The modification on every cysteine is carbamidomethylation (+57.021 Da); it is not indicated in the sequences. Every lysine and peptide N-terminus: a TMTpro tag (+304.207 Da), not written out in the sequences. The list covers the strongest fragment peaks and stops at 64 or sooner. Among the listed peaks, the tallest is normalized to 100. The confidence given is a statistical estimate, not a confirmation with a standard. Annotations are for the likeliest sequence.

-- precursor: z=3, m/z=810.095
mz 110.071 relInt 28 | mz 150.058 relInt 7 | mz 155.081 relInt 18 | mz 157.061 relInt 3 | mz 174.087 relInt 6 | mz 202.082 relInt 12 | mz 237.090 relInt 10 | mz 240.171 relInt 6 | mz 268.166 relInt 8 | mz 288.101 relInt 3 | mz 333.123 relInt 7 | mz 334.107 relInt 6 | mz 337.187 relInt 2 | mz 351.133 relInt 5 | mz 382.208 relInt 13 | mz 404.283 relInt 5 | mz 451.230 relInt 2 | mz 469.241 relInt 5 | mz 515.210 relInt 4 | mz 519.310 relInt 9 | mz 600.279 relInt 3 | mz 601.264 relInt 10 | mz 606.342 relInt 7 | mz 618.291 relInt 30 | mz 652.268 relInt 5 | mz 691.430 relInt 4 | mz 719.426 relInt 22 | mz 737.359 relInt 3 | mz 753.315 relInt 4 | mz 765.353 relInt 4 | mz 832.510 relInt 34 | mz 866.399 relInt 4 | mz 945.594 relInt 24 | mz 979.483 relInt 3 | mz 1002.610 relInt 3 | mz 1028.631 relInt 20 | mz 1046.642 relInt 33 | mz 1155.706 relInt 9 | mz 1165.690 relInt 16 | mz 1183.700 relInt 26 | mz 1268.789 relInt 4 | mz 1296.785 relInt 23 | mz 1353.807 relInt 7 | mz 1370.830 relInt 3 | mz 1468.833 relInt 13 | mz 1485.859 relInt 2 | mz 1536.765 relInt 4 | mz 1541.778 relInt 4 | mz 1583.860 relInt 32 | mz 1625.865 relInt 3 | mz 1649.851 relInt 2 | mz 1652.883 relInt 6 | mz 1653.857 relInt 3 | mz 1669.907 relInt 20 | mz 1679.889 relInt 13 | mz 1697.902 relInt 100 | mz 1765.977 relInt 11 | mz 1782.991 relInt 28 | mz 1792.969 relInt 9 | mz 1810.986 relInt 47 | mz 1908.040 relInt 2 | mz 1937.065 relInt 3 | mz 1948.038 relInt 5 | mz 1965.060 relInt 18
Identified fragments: 150.058: y1 | 237.090: y2 | 351.133: y3 | 618.291: y6 | 404.283: b1 | 519.310: b2 | 606.342: b3 | 719.426: b4 | 832.510: b5 | 945.594: b6 | 1046.642: b7 | 1183.700: b8 | 1296.785: b9 | 1353.807: b10 | 1468.833: b11 | 1583.860: b12 | 1697.902: b13 | 1810.986: b14 | 1908.040: b15 | 1965.060: b16 | 333.123: y3-H2O | 334.107: y3-NH3 | 600.279: y6-H2O | 601.264: y6-NH3 | 1028.631: b7-H2O | 1165.690: b8-H2O | 1679.889: b13-H2O | 1792.969: b14-H2O | 1948.038: b16-NH3 | 691.430: a4 | 1155.706: a8 | 1268.789: a9 | 1669.907: a13 | 1782.991: a14 | 1937.065: a16 | 155.081: int(PG) | 174.087: int(NS-CO) | 202.082: int(NS) | 268.166: int(LPG) | 382.208: int(NLPG) | 469.241: int(PGINS) | 110.071: imm. H
Top hit: VDSILLTHIGDDNLPGINSM (confidence 99%)
Mods: only the fixed ones | Share of listed intensity explained: 89% | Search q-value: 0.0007 | Source protein: Microtubule-associated protein 1B (Map1b, P15205) | Taxon: Rattus norvegicus | Measured neutral mass: 2427.263 Da

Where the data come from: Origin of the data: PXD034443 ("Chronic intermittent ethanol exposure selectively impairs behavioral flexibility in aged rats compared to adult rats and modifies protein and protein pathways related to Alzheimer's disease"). The sample was sourced from Rattus norvegicus. Recorded for this sample: material: hippocampus; time: aged (70 weeks old at start); tmt mix: ethanol gavage and water gavage rats; fraction: 2. Cleavage enzyme: trypsin. Instrument | Q Exactive HF.